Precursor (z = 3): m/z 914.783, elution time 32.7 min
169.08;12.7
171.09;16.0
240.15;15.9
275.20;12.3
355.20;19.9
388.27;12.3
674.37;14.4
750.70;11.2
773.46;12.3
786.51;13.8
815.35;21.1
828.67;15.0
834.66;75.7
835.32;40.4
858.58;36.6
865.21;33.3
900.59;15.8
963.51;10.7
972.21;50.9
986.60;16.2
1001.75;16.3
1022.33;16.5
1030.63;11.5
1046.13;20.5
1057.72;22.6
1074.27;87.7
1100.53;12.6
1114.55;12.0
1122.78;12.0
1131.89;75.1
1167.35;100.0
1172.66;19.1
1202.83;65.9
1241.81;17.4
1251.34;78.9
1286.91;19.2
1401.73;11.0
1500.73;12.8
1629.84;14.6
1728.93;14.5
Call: AVAPAADGFDVVEVNDRDDGQAAALAGK
Posterior probability: 0.99
Not ruled out: nothing close
Mods: none; Formula: C116H184N34O43; Theoretical neutral mass: 2741.3257 Da; Bond coverage: 15 of 27; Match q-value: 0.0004; Order not shown by the fragments: A1-V2, G8-F9, D10-V11, N15-D16, R17-D19, G20-A24, A26-K28
Interpreted peaks:
  171.09 b2
  275.20 y3
  388.27 y4
  750.70 y15++
  786.51 y9
  815.35 y16++
  828.67 y25-H2O+++
  834.66 y25+++
  865.21 y17++
  972.21 y19++
  986.60 a11
  1074.27 y21++
  1122.78 y22-H2O++
  1131.89 y22++
  1167.35 y23++
  1172.66 y12
  1202.83 y24++
  1251.34 y25++
  1286.91 y26++
  1401.73 y14
  1500.73 y15
  1629.84 y16
  1728.93 y17

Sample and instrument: The sample: run type: fraction series; organism: Candidatus Nanohaloarchaeum antarcticus with Halorubrum lacusprofundi (enrichment co-culture); material: cells (whole cell protein extract); extract: SDS-PAGE gel slice, in-gel trypsin digest; fraction: gel slice below 52 kDa. Digestion protease: trypsin. Source instrument: Orbitrap Fusion Lumos. Low-resolution MS/MS; allow 0.5 m/z on fragment masses.